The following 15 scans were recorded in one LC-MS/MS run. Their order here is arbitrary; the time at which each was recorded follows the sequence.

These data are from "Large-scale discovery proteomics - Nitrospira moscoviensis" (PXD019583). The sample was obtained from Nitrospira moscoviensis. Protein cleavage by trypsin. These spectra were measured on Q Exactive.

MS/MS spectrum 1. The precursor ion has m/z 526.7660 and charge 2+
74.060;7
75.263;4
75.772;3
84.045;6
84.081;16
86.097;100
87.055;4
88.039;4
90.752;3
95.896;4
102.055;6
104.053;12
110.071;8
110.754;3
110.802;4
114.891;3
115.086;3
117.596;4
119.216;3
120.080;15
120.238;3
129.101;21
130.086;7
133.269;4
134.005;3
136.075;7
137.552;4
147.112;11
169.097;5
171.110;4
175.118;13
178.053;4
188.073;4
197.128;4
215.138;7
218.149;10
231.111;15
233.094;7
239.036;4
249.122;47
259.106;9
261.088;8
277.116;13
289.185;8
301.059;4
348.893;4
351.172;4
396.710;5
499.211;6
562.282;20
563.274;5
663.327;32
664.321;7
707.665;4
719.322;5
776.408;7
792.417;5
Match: EFITGSEAAK 99%
Marked peaks: 147.11 [y1], 218.15 [y2], 289.19 [y3], 562.28 [y6], 663.33 [y7], 776.41 [y8], 277.12 [b2], 129.10 [y1-18], 130.09 [y1-17], 259.11 [b2-18], 102.06 [a1], 249.12 [a2], 197.13 [internal IT-18], 215.14 [internal IT], 74.06 [imm T], 84.05 [imm E-18], 84.08 [imm K-17], 86.10 [imm L/I], 120.08 [imm F]
Eluted at 25.2 min

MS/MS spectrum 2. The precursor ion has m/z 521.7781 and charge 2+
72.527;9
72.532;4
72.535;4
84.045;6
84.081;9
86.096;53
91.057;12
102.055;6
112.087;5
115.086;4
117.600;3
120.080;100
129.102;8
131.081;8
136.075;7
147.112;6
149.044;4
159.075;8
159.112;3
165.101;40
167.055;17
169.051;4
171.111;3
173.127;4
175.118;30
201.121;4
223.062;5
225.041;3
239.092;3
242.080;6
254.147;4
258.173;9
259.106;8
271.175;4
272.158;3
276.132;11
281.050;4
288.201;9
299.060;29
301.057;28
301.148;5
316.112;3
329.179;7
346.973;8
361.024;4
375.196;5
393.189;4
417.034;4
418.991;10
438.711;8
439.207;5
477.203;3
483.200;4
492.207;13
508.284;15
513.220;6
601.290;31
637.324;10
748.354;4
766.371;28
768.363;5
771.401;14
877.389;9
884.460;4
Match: SALGLPEAER 99%
Marked peaks: 175.12 [y1], 375.20 [y3], 601.29 [y5], 301.15 [y5^2], 771.40 [y7], 159.08 [b2], 272.16 [b3], 329.18 [b4], 254.15 [b3-18], 131.08 [a2], 84.05 [imm E-18], 86.10 [imm L/I], 102.06 [imm E], 112.09 [imm R-17]
Eluted at 37.7 min

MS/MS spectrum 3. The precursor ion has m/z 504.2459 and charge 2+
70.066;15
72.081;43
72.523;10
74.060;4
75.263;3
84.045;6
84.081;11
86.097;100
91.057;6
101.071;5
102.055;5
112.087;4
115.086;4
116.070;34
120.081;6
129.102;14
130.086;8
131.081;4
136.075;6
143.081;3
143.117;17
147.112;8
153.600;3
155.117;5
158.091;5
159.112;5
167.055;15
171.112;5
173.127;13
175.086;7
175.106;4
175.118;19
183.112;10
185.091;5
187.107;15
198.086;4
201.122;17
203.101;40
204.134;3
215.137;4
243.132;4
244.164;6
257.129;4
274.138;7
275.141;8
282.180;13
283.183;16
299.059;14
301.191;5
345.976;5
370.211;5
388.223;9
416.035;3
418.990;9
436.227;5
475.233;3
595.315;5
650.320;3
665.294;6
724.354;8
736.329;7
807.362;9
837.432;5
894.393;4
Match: LSAANDNFR 99%
Marked peaks: 175.12 [y1], 436.23 [y3], 665.29 [y5], 736.33 [y6], 807.36 [y7], 894.39 [y8], 201.12 [b2], 158.09 [y1-17], 183.11 [b2-18], 173.13 [a2], 244.16 [a3], 86.10 [imm L/I], 112.09 [imm R-17], 120.08 [imm F]
Eluted at 23.2 min

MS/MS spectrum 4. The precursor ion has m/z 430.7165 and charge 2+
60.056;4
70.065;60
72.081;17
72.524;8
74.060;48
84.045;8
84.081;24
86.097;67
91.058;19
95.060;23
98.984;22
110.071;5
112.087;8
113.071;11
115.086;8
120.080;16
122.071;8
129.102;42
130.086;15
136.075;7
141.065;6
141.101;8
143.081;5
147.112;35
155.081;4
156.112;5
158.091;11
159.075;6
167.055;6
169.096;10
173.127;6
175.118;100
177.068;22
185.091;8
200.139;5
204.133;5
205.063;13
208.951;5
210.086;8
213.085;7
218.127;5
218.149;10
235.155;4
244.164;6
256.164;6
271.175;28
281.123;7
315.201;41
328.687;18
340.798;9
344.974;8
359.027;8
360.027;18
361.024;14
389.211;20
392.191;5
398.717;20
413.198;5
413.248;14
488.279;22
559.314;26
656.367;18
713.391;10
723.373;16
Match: M[Oxidation]GPAVVDR 99%
Marked peaks: 175.12 [y1], 389.21 [y3], 488.28 [y4], 559.31 [y5], 656.37 [y6], 328.69 [y6^2], 713.39 [y7], 205.06 [b2], 158.09 [y1-17], 141.07 [b2-64], 177.07 [a2], 398.72 [prec-64^2], 70.07 [imm P], 72.08 [imm V], 112.09 [imm R-17]
Eluted at 11.4 min

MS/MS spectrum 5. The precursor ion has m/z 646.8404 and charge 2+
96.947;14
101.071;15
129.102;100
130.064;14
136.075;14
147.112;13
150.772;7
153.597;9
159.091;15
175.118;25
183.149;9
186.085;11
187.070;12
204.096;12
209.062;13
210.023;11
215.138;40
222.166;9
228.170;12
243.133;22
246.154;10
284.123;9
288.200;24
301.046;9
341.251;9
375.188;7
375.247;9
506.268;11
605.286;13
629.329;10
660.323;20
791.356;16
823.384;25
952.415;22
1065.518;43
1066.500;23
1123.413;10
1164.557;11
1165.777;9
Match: KVIEYGVEEAR 99%
Marked peaks: 175.12 [y1], 246.15 [y2], 660.32 [y6], 823.38 [y7], 952.42 [y8], 1065.52 [y9], 228.17 [b2], 341.25 [b3], 136.08 [imm Y]
Eluted at 28.0 min

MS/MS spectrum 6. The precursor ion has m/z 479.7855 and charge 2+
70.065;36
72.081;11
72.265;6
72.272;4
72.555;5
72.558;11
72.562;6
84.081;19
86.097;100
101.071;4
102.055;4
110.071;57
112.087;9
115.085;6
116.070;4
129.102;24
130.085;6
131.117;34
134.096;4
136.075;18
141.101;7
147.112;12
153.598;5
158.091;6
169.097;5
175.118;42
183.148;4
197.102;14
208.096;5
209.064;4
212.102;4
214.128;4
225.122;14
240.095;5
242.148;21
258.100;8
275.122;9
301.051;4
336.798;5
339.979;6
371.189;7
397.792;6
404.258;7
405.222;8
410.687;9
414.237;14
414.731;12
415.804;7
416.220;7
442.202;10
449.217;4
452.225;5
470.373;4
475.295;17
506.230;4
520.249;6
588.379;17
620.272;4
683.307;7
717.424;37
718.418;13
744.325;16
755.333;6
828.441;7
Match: LQEIATKR 99%
Marked peaks: 175.12 [y1], 404.26 [y3], 475.30 [y4], 588.38 [y5], 717.42 [y6], 242.15 [b2], 371.19 [b3], 158.09 [y1-17], 414.24 [y7-18^2], 414.73 [y7-17^2], 225.12 [b2-17], 84.08 [imm K-17], 86.10 [imm L/I], 101.07 [imm Q], 102.06 [imm E], 112.09 [imm R-17]
Eluted at 9.6 min

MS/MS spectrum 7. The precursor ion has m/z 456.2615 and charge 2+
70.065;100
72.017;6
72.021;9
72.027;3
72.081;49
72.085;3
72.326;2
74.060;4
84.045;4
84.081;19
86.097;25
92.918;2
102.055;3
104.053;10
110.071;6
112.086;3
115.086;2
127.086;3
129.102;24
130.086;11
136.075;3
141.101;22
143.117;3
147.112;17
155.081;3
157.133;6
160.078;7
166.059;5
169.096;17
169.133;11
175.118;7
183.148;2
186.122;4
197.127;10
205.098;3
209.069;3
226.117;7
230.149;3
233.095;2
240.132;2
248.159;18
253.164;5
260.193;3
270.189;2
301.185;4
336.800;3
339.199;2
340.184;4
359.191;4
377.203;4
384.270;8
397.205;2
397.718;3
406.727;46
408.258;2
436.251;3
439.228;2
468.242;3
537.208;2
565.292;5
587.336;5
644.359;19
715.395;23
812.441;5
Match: VPAGPLETK 99%
Marked peaks: 147.11 [y1], 248.16 [y2], 377.20 [y3], 587.34 [y5], 644.36 [y6], 715.40 [y7], 812.44 [y8], 406.73 [y8^2], 197.13 [b2], 129.10 [y1-18], 130.09 [y1-17], 230.15 [y2-18], 359.19 [y3-18], 397.72 [y8-18^2], 169.13 [a2], 127.09 [internal GP-28], 141.10 [internal PA-28], 155.08 [internal GP], 169.10 [internal PA], 226.12 [internal PAG], 339.20 [internal AGPL], 340.18 [internal PLE], 397.21 [internal GPLE], 436.25 [internal PAGPL], 565.29 [internal PAGPLE], 70.07 [imm P], 72.08 [imm V], 74.06 [imm T], 84.05 [imm E-18], 84.08 [imm K-17], 86.10 [imm L/I], 102.06 [imm E]
Eluted at 22.1 min

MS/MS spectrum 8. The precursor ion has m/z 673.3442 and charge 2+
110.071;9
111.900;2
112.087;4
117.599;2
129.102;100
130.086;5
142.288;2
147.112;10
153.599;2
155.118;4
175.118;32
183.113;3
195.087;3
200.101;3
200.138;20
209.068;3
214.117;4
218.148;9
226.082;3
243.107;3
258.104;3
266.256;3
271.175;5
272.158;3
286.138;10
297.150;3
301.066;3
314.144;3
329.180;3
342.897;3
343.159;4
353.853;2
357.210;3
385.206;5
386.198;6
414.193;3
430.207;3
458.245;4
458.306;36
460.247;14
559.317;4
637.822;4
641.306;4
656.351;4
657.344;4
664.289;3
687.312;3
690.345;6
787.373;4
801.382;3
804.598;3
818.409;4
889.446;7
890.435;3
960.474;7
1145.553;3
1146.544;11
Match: AKGEAAQMVNQAK 99%
Marked peaks: 147.11 [y1], 218.15 [y2], 460.25 [y4], 559.32 [y5], 690.35 [y6], 818.41 [y7], 889.45 [y8], 960.47 [y9], 1146.54 [y11], 637.82 [y12^2], 200.14 [b2], 386.20 [b4], 787.37 [b8], 129.10 [y1-18], 130.09 [y1-17], 329.18 [y3-17], 801.38 [y7-17], 183.11 [b2-17], 258.10 [internal GEA], 314.14 [internal NQA], 430.21 [internal AQMV]
Eluted at 14.7 min

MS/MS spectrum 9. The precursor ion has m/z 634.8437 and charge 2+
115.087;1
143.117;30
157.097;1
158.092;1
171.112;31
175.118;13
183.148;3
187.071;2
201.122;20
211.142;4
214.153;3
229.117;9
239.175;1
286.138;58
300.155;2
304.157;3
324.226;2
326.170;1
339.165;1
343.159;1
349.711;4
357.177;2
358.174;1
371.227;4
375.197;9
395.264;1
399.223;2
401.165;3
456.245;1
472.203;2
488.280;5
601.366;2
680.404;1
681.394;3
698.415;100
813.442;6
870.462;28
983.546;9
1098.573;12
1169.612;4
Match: VADLGDPLLAER 99%
Marked peaks: 175.12 [y1], 304.16 [y2], 375.20 [y3], 488.28 [y4], 601.37 [y5], 698.42 [y6], 349.71 [y6^2], 813.44 [y7], 870.46 [y8], 983.55 [y9], 1098.57 [y10], 1169.61 [y11], 171.11 [b2], 286.14 [b3], 399.22 [b4], 456.25 [b5], 158.09 [y1-17], 358.17 [y3-17], 680.40 [y6-18], 681.39 [y6-17], 143.12 [a2], 371.23 [a4], 183.15 [internal PL-28], 187.07 [internal AD], 201.12 [internal DL-28], 211.14 [internal PL], 229.12 [internal DL], 300.16 [internal ADL], 324.23 [internal PLL], 326.17 [internal DPL], 357.18 [internal ADLG], 395.26 [internal PLLA], 401.17 [internal DLGD]
Eluted at 60.0 min

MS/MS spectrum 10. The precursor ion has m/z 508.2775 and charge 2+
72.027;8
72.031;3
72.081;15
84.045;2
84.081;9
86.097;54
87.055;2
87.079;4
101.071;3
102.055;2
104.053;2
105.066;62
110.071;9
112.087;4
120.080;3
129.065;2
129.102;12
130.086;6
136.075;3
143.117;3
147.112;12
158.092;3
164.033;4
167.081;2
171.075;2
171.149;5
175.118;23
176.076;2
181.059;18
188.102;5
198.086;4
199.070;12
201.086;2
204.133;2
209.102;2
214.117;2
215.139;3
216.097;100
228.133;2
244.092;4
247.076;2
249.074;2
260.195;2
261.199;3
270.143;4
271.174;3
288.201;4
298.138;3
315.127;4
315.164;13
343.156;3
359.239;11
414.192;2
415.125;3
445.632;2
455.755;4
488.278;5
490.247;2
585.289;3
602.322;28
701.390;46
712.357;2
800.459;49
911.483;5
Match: SQVVNEALR 99%
Marked peaks: 175.12 [y1], 288.20 [y2], 359.24 [y3], 488.28 [y4], 602.32 [y5], 701.39 [y6], 800.46 [y7], 216.10 [b2], 315.16 [b3], 158.09 [y1-17], 271.17 [y2-17], 911.48 [y8-17], 455.76 [y8-18^2], 198.09 [b2-18], 199.07 [b2-17], 298.14 [b3-17], 188.10 [a2], 201.09 [internal EA], 214.12 [internal VN], 228.13 [internal QV], 244.09 [internal NE], 315.13 [internal NEA], 414.19 [internal VNEA], 72.08 [imm V], 84.05 [imm E-18], 86.10 [imm L/I], 87.06 [imm N], 101.07 [imm Q], 102.06 [imm E], 112.09 [imm R-17]
Eluted at 24.0 min

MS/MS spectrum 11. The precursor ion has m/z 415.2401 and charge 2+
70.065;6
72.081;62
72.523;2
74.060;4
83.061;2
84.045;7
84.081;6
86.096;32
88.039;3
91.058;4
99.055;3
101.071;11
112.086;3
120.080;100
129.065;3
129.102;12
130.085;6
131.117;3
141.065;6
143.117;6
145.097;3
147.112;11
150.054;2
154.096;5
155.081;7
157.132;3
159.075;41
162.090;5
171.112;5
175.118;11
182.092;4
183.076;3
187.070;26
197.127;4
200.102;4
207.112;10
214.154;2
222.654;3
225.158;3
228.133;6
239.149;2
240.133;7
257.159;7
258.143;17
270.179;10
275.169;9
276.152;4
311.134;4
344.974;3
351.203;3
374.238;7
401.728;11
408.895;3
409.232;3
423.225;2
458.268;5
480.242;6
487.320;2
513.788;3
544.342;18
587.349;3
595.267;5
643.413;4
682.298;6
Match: DAVGLVQK 99%
Marked peaks: 147.11 [y1], 275.17 [y2], 374.24 [y3], 487.32 [y4], 544.34 [y5], 643.41 [y6], 187.07 [b2], 129.10 [y1-18], 130.09 [y1-17], 257.16 [y2-18], 88.04 [a1], 159.08 [a2], 258.14 [a3], 143.12 [internal AV-28], 171.11 [internal AV], 228.13 [internal VQ], 270.18 [internal VGL], 72.08 [imm V], 84.05 [imm Q-17], 84.08 [imm K-17], 86.10 [imm L/I], 101.07 [imm Q]
Eluted at 22.7 min

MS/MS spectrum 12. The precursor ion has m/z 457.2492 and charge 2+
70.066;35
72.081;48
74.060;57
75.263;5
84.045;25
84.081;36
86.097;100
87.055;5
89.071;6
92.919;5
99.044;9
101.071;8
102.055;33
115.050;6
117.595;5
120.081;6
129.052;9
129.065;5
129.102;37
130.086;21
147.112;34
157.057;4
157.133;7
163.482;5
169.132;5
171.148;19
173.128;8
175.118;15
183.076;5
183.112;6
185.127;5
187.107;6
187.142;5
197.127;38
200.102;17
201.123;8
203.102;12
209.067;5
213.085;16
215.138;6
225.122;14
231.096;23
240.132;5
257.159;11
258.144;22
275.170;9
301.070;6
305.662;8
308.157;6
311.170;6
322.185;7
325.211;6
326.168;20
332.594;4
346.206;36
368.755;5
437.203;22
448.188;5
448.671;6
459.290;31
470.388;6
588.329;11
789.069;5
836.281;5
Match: [Gln->pyro-Glu]-QLTEIAQK 99%
Marked peaks: 147.11 [y1], 275.17 [y2], 346.21 [y3], 459.29 [y4], 588.33 [y5], 225.12 [b2], 326.17 [b3], 129.10 [y1-18], 130.09 [y1-17], 257.16 [y2-18], 258.14 [y2-17], 308.16 [b3-18], 437.20 [b4-18], 84.05 [a1], 197.13 [a2], 157.13 [internal IA-28], 185.13 [internal IA], 187.14 [internal LT-28], 200.10 [internal AQ], 203.10 [internal TE-28], 213.09 [internal TE-18], 215.14 [internal LT], 231.10 [internal TE], 74.06 [imm T], 84.08 [imm K-17], 86.10 [imm L/I], 101.07 [imm Q], 102.06 [imm E]
Eluted at 45.4 min

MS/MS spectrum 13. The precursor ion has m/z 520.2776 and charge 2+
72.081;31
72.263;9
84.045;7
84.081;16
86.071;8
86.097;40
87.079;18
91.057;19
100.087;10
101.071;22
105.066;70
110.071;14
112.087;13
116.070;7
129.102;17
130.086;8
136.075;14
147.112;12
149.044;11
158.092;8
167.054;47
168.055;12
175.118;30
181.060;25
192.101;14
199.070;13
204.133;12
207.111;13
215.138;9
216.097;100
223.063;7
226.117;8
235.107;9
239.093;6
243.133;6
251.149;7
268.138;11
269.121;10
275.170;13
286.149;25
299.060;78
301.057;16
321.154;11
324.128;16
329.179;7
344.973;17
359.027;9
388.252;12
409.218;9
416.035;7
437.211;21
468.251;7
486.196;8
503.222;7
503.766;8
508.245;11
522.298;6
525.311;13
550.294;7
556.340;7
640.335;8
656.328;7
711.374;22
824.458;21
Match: SQIADHLAGK 99%
Marked peaks: 147.11 [y1], 204.13 [y2], 275.17 [y3], 388.25 [y4], 525.31 [y5], 640.34 [y6], 711.37 [y7], 824.46 [y8], 216.10 [b2], 329.18 [b3], 129.10 [y1-18], 130.09 [y1-17], 468.25 [y9-17^2], 199.07 [b2-17], 324.13 [internal ADH], 437.21 [internal IADH], 84.05 [imm Q-17], 84.08 [imm K-17], 86.10 [imm L/I], 101.07 [imm Q], 110.07 [imm H]
Eluted at 17.4 min

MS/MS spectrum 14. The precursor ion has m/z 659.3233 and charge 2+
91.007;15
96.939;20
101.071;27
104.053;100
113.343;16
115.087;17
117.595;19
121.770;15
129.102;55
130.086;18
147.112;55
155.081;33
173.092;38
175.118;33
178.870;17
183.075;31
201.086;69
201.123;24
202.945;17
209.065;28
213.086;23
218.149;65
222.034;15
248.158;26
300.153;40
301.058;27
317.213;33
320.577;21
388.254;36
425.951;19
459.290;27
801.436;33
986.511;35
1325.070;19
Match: EAMGQDNLAAVAK 99%
Marked peaks: 147.11 [y1], 218.15 [y2], 317.21 [y3], 388.25 [y4], 459.29 [y5], 801.44 [y8], 201.09 [b2], 129.10 [y1-18], 130.09 [y1-17], 201.12 [y2-17], 183.08 [b2-18], 173.09 [a2], 101.07 [imm Q], 104.05 [imm M]
Eluted at 37.8 min

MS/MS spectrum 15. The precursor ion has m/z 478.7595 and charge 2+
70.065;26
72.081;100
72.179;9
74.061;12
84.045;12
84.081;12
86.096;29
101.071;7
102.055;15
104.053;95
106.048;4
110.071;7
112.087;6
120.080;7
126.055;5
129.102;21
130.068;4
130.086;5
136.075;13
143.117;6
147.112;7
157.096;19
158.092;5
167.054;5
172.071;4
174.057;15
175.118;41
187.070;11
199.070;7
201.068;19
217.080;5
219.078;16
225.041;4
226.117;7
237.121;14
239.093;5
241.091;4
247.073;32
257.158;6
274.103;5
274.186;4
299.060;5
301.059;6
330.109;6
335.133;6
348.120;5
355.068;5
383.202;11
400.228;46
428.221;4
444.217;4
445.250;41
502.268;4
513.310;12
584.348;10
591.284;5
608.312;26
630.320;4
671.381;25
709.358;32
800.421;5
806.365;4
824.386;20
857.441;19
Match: VGESAIPQR 99%
Marked peaks: 175.12 [y1], 400.23 [y3], 513.31 [y4], 257.16 [y4^2], 584.35 [y5], 671.38 [y6], 800.42 [y7], 857.44 [y8], 157.10 [b2], 158.09 [y1-17], 383.20 [y3-17], 129.10 [a2], 187.07 [internal GE], 199.07 [internal ES-18], 217.08 [internal ES], 226.12 [internal PQ], 274.10 [internal GES], 70.07 [imm P], 72.08 [imm V], 84.05 [imm E-18], 86.10 [imm L/I], 101.07 [imm Q], 102.06 [imm E], 112.09 [imm R-17]
Another precursor seems to contribute: MDTYGNVR (2+, m/z 478.22): 247.07 [b2], 274.19 [y2], 348.12 [b3], 445.25 [y4], 608.31 [y5], 709.36 [y6], 824.39 [y7]
Eluted at 21.3 min